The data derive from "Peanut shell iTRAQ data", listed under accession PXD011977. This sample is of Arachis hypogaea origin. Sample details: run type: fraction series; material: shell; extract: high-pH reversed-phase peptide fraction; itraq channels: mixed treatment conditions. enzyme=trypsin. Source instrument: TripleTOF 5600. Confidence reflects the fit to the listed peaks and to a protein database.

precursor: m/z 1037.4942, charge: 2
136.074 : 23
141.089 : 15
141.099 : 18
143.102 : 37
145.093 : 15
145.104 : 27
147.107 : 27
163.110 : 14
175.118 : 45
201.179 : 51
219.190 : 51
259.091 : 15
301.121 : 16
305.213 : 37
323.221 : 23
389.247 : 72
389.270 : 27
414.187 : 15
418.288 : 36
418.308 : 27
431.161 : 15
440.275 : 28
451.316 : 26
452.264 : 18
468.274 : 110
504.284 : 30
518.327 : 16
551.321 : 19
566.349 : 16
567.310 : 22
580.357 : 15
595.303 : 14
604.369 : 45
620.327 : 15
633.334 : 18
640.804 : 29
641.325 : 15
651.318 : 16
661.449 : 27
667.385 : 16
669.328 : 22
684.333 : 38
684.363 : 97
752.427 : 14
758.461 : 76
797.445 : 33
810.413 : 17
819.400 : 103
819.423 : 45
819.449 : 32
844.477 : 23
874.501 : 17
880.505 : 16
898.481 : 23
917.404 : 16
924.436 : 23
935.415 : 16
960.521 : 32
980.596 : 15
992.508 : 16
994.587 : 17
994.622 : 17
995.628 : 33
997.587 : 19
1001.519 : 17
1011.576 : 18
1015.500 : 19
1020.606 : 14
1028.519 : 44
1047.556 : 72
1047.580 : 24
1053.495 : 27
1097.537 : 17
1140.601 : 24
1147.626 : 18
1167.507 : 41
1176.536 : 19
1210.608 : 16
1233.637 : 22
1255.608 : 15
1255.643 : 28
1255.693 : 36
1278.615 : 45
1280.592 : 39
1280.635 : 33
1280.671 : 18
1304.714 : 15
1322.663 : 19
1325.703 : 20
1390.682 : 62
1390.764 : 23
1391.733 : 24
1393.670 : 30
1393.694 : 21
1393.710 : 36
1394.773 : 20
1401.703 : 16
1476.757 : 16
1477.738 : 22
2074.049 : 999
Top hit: [iTRAQ8plex]-YTDITLEDWEDTLR
Estimated confidence: 0.99
Modifications: an iTRAQ 8-plex tag on the N-terminus
Elemental formula: C85[13C]7H140N21[15N]O32
Monoisotopic mass: 2073.0209 Da
Error: -22.7 ppm
Explained intensity: 22%
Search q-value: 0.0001
Observed mass: 2072.974 Da
Order not shown by the fragments: T2-D3, W9-E10, T12-L13
Peak assignments: 136.074: immonium Y, 175.118: y1, 305.213: tag ion, 389.247: y3, 440.275: a1, 468.274: b1, 504.284: y4, 551.321: b2-H2O, 684.363: b3, 797.445: b4, 819.400: y6, 898.481: b5, 917.404: y7-NH3, 1011.576: b6, 1028.519: p-H2O++, 1140.601: b7, 1176.536: y9, 1255.643: b8, 1390.682: y11